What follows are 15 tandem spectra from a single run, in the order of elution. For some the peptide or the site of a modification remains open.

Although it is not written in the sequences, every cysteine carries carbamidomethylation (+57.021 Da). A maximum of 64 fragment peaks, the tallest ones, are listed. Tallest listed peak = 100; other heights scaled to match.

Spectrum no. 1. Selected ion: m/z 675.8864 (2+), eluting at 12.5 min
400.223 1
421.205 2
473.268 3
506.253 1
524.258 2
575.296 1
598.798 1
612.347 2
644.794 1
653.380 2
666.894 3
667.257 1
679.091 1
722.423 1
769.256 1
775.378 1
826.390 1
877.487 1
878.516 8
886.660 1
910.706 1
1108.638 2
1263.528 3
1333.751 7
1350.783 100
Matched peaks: 473.268 is y5, 722.423 is b7, 878.516 is b9 +GV, 612.347 is y7-NH3, 666.894 is parent-H2O 2+, 1350.783 is parent
Candidate sequences:
- KPNTPLAGVPGTAK [speculative]
Observed mass: 1349.758 Da

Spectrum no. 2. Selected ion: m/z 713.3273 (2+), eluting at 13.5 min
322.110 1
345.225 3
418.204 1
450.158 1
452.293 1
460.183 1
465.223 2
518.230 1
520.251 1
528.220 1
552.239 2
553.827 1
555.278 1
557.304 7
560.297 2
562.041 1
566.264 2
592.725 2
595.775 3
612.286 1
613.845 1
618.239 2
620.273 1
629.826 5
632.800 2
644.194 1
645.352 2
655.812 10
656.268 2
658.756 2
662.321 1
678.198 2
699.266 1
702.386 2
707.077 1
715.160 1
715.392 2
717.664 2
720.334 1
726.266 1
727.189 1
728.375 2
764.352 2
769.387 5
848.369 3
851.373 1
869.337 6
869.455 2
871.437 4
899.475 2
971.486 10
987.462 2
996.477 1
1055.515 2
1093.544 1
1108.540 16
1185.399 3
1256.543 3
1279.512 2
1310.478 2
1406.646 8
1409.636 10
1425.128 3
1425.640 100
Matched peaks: 345.225 is y3 +GIR, 557.304 is y5 +PD, 769.387 is y7 +PD, 971.486 is y9 +TT, 1108.540 is y10 +H, 655.812 is y11 2+ +W(ox), 869.337 is b7, 1425.640 is parent
Candidate sequences:
- DW(ox)HTTPDPDGIR [fair]
Observed mass: 1424.640 Da

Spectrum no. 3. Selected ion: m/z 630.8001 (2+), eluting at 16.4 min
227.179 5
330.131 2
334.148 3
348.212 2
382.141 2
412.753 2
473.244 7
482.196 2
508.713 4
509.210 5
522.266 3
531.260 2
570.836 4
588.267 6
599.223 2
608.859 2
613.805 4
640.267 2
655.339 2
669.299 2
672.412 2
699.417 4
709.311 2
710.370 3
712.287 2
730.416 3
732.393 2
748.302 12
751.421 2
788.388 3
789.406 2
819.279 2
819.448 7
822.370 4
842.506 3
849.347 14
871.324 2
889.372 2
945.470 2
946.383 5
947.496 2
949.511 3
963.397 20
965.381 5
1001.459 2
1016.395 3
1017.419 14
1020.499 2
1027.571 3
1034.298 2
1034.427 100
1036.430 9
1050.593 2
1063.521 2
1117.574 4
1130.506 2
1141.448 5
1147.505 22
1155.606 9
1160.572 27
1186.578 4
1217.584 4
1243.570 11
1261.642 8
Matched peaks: 473.244 is y3 +YYK, 588.267 is y4 +N(deam), 748.302 is y5 +C, 849.347 is y6 +T, 963.397 is y7 +N, 482.196 is y7 2+, 1034.427 is y8 +A, 1147.505 is y9 +I, 227.179 is b2 +LI, 1016.395 is y8-H2O, 508.713 is y8-H2O 2+, 509.210 is y8-NH3 2+
Candidate sequences:
- LIANTCN(deam)YYK [firm]
Bonds covered: 7 of 9
Protein's organism: Phytophthora nicotianae
Observed mass: 1259.586 Da
Stretches of unproven order: Y8-K10

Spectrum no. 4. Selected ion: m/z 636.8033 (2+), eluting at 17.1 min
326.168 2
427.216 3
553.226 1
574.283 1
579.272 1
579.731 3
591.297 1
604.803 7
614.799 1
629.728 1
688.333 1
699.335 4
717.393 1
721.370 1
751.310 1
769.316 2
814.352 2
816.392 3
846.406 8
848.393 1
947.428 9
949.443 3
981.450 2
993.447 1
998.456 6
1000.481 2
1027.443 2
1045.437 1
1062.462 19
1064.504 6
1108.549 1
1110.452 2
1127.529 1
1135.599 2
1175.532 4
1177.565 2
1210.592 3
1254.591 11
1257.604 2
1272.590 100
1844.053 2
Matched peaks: 947.428 is y7, 1062.462 is y8 +D, 1175.532 is y9 +I, 326.168 is b3 +PID, 427.216 is b4 +T, 574.283 is b5 +F, 688.333 is b6 +N, 816.392 is b7 +Q, 998.456 is y8-CH4SO, 1045.437 is y8-NH3, 579.272 is y9-H2O 2+, 604.803 is parent-CH4SO 2+, 1272.590 is parent
Candidate sequences:
- PIDTFNQYM(ox)K [firm]
Bonds covered: 7 of 9
Observed mass: 1271.592 Da
Stretches of unproven order: Y8-K10

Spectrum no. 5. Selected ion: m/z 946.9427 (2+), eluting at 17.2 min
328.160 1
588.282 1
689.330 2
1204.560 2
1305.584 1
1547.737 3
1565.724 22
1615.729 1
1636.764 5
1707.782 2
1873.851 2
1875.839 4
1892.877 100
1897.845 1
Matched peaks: 1204.560 is y11, 1565.724 is y14 +PYT, 1636.764 is y15 +A, 328.160 is b4, 588.282 is b6 +PY, 689.330 is b7 +T, 1892.877 is parent
Candidate sequences:
- GQAAPYTGTSCSSTLTYK [good]
Bonds covered: 4 of 17
Observed mass: 1891.871 Da
Stretches of unproven order: G1-A3, P5-Y6, G8-K18

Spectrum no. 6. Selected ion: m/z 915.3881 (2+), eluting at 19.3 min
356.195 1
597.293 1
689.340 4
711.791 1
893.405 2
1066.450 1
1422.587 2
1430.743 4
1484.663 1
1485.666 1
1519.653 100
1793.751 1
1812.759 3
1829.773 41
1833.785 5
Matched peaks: 1066.450 is y9, 1422.587 is y13, 711.791 is y13 2+, 1519.653 is y14 +P, 1829.773 is parent
Candidate sequences:
- YFPPGSDEPEDYSNGR [tentative]
Observed mass: 1828.762 Da

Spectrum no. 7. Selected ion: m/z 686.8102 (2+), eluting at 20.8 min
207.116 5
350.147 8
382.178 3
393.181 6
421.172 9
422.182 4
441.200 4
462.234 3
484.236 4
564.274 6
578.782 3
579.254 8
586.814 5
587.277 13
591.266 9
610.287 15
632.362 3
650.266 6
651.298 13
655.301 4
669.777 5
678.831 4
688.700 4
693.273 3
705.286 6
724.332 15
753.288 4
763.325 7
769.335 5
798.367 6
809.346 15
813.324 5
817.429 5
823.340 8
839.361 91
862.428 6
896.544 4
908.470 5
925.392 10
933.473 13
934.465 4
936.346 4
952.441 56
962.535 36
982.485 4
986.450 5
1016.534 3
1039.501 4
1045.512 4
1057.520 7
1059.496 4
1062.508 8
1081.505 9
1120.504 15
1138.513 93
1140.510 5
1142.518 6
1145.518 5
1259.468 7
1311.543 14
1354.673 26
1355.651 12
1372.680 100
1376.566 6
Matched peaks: 610.287 is y5, 724.332 is y6 +N, 839.361 is y7 +N(deam), 952.441 is y8 +L, 1081.505 is y9 +E, 1138.513 is y10 +G, 651.298 is y11 2+ +Y, 421.172 is b4, 763.325 is b7 +LN(deam)N, 1120.504 is y10-H2O, 207.116 is a2, 393.181 is a4
Candidate sequences:
- AYGELN(deam)NFSNDK [firm]
Bonds covered: 7 of 11
Observed mass: 1371.606 Da
Stretches of unproven order: F8-K12

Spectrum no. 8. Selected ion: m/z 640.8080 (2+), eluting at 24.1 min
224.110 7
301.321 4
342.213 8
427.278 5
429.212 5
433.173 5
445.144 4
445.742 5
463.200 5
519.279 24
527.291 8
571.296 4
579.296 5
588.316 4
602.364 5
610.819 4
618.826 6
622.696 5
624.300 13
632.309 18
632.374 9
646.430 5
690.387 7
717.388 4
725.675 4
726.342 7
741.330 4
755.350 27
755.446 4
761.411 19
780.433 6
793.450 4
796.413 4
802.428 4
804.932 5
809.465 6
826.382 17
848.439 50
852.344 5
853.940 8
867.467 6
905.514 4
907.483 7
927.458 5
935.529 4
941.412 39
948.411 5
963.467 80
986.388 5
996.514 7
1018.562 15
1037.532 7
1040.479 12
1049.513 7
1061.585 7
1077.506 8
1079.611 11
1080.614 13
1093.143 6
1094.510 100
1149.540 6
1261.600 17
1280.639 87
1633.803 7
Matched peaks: 519.279 is y5, 761.411 is y7 +EL, 848.439 is y8 +S, 963.467 is y9 +D, 1094.510 is y10 +M, 433.173 is b4
Candidate sequences:
- SVMDSELSGDLK [good]
Bonds covered: 5 of 11
Observed mass: 1279.601 Da
Stretches of unproven order: S1-V2, E6-L7, S8-K12

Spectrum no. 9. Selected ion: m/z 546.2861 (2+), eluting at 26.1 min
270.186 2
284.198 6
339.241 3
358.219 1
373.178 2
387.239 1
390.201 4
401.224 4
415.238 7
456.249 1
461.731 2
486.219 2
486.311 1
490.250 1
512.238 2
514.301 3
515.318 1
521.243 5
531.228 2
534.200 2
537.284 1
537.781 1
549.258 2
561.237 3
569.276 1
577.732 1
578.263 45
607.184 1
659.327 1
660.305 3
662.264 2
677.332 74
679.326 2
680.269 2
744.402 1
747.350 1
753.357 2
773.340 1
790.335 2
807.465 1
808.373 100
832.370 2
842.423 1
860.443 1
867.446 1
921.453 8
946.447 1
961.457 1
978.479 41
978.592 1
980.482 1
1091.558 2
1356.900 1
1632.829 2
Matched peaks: 390.201 is y3 +DQK, 521.243 is y4 +M, 578.263 is y5 +G, 677.332 is y6 +V, 808.373 is y7 +M, 921.453 is y8 +I, 978.479 is y9 +G, 284.198 is b3 +LGI, 415.238 is b4 +M, 373.178 is y3-NH3, 561.237 is y5-NH3, 659.327 is y6-H2O, 660.305 is y6-NH3, 961.457 is y9-NH3, 537.284 is parent-H2O 2+, 1091.558 is parent, 401.224 is int GIMV
Candidate sequences:
- LGIMVGMDQK [firm]
Bonds covered: 7 of 9
Observed mass: 1090.558 Da
Stretches of unproven order: D8-K10

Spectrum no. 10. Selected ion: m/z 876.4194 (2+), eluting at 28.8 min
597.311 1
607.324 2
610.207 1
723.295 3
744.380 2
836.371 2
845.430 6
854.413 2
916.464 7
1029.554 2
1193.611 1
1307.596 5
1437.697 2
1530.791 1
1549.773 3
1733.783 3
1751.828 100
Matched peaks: 607.324 is y5, 744.380 is y6 +H, 845.430 is y7 +T, 916.464 is y8 +A, 1029.554 is y9 +I, 1549.773 is y13, 836.371 is b7, 1751.828 is parent
Candidate sequences:
- SDLQ(deam)DYIATHYTAPR [tentative]
Observed mass: 1750.824 Da

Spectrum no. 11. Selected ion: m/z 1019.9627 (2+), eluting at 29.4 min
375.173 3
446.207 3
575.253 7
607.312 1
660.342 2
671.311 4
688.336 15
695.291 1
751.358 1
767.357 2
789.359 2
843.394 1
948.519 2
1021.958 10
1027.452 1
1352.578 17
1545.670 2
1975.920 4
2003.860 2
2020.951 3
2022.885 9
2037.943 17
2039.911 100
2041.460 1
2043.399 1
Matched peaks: 789.359 is y15-H2O 2+
Candidate sequences:
- TNDIN(deam)DVATM(ox)IDEADGVTK [speculative]
- TN(deam)DINDVATM(ox)IDEADGVTK [speculative]
- TNDINDVATM(ox)IDEADGVTK selected as M+1 [speculative]
Observed mass: 2037.911 Da

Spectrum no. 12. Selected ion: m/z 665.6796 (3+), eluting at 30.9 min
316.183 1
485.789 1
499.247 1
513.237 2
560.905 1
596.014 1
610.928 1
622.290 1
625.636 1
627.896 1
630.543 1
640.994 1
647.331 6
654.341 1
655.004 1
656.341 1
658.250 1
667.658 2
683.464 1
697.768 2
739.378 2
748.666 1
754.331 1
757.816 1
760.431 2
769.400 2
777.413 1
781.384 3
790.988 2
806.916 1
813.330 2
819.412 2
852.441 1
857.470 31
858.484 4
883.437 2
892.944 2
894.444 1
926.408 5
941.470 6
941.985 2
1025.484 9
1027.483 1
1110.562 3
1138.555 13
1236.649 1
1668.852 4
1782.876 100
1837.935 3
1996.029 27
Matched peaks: 647.331 is y7, 760.431 is y8 +L, 857.470 is y9 +P, 485.789 is y10 2+ +L, 777.413 is y15 2+, 1782.876 is y18 +N(deam)GG, 941.470 is y19 2+ +V, 1025.484 is b10, 513.237 is b10 2+, 1138.555 is b11 +L, 739.378 is b14 2+ +PLE, 656.341 is y13-H2O 2+, 883.437 is y18-NH3 2+, 1110.562 is a11
Candidate sequences:
- LVN(deam)GGSHMDILPLESGAGVK [fair]
Observed mass: 1994.017 Da

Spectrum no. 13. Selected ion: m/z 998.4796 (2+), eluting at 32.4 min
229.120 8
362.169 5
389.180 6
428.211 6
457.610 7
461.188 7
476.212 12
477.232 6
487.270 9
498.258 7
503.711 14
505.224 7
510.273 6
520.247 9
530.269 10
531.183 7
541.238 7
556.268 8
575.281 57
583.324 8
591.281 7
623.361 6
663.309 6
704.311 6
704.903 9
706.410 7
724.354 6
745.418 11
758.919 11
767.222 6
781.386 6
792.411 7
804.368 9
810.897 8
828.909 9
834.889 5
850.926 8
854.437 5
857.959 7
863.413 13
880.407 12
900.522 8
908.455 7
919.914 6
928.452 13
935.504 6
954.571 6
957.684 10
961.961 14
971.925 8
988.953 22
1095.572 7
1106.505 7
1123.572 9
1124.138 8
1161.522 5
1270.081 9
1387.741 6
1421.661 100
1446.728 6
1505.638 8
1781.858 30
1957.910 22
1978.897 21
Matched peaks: 863.413 is y8, 1106.505 is y10 +QD, 1421.661 is y13 +PFA, 362.169 is b3 +VDF, 476.212 is b4 +N, 575.281 is b5 +V
Candidate sequences:
- VDFNVPFAQDGSISNTQ(deam)R [tentative]
- VDFNVPFAQDGSISN(deam)TQR [speculative]
Observed mass: 1994.945 Da

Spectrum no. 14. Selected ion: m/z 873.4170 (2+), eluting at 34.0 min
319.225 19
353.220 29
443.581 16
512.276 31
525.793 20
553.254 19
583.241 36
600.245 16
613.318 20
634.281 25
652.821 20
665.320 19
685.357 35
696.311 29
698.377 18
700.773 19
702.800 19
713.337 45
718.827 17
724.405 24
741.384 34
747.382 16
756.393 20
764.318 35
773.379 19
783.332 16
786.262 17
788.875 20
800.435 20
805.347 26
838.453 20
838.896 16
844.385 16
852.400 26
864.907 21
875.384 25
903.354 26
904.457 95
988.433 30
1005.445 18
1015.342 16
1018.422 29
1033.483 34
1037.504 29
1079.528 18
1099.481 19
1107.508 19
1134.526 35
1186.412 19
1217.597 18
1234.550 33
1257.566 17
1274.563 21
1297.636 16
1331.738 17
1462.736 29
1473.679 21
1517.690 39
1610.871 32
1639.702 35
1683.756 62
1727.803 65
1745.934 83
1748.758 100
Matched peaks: 512.276 is y5, 613.318 is y6 +T, 741.384 is y7 +Q, 904.457 is y8 +Y, 1033.483 is y9 +E, 600.245 is b5, 713.337 is b6 +I, 1005.445 is b8 +EY, 1234.550 is b10 +QT, 1517.690 is b13 +GPE, 696.311 is b6-NH3, 988.433 is b8-NH3, 1274.563 is b11-NH3, 864.907 is parent-NH3 2+
Candidate sequences:
- NGNWQIEYQTGPEPL [firm]
Bonds covered: 7 of 14
Observed mass: 1744.819 Da
Stretches of unproven order: N1-Q5, G11-E13, P14-L15

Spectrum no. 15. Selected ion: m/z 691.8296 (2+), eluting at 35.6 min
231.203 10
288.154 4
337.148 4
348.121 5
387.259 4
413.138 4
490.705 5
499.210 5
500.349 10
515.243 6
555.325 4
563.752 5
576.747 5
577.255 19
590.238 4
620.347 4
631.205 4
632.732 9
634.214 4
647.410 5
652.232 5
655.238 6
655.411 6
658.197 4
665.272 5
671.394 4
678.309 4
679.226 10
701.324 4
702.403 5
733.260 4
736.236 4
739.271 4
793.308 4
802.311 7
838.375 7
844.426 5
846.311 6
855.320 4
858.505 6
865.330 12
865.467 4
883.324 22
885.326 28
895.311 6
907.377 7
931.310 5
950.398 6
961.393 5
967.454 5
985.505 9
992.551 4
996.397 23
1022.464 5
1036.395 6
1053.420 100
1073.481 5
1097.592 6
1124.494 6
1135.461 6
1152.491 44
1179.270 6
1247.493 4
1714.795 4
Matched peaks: 387.259 is y4, 500.349 is y5 +I, 647.410 is y6 +F, 679.226 is b6, 736.236 is b7 +G, 883.324 is b8 +F, 996.397 is b9 +I, 1053.420 is b10 +G, 1152.491 is b11 +V, 855.320 is a8, 1124.494 is a11
Candidate sequences:
- M(ox)GTDEEGFIGVLV [firm]
Bonds covered: 6 of 12
Observed mass: 1381.645 Da
Stretches of unproven order: M1-E6, L12-V13

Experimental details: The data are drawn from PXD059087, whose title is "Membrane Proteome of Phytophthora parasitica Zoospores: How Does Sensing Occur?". Source organism: Phytophthora nicotianae. Recorded for this sample: material: zoospore flagella membrane fraction; time: zoospore stage; medium: V8 liquid medium, then 2% water agar for 7 days, zoospores released in water; extract: membrane-enriched (Mem-PER), SDS-PAGE gel band in-gel tryptic digest. Digestion: trypsin. Instrument of acquisition: timsTOF Pro.